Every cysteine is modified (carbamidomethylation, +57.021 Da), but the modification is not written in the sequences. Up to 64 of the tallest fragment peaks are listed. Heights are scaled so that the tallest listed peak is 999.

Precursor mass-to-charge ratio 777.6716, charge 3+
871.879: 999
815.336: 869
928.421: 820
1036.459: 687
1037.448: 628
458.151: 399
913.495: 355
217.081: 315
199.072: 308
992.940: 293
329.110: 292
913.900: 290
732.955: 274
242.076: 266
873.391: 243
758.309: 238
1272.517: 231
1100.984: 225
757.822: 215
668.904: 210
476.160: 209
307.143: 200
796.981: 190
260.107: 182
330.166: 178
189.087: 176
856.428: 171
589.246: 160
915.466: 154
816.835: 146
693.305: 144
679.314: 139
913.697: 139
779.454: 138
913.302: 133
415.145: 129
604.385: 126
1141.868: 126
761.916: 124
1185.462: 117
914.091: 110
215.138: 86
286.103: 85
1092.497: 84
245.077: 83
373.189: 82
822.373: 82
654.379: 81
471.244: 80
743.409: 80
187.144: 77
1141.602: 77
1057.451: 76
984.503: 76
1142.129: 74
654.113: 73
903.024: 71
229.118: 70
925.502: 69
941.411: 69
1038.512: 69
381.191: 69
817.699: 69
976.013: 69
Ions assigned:
307.143  y2
679.314  y5
941.411  y7
1272.517  y10
693.305  y11++
757.822  y12++
815.336  y13++
871.879  y14++
928.421  y15++
992.940  y16++
1036.459  y17++
1100.984  y18++
476.160  b4
589.246  b5
242.076  b2-H2O
329.110  b3-H2O
458.151  b4-H2O
189.087  internal ES-CO
199.072  internal ES-H2O
217.081  internal ES
229.118  internal ID
245.077  internal DE
330.166  internal SEL
471.244  internal ELID
Candidate: [Carbamyl]-SESELIDELSEDFDRSECK
Confidence in the match: 99%
Formula: C94H147N25O42S
Intensity explained: 57%
Cleavages seen: 12 of 18
Organism: Homo sapiens
Neutral mass: 2329.993 Da
Order not fixed by the main ion series: S10-D12, F13-D14, R15-E17, C18-K19

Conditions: This one is from Homo sapiens. The study compares two commercial phosphotyrosine antibodies (P-Tyr-1000 and 4G10) for enriching tyrosine-phosphorylated peptides in label-free phosphoproteomics. The workflow was then applied to U87 glioma cells with or without the constitutively active EGFRvIII mutation, each treated with or without the tyrosine kinase inhibitor erlotinib. Recorded for this sample: strain: U87 glioma cell line; genotype: wild type (parental, without EGFRvIII); treatment: erlotinib; extract: phosphotyrosine immunoprecipitation. Protein cleavage by trypsin. Fragmented by HCD.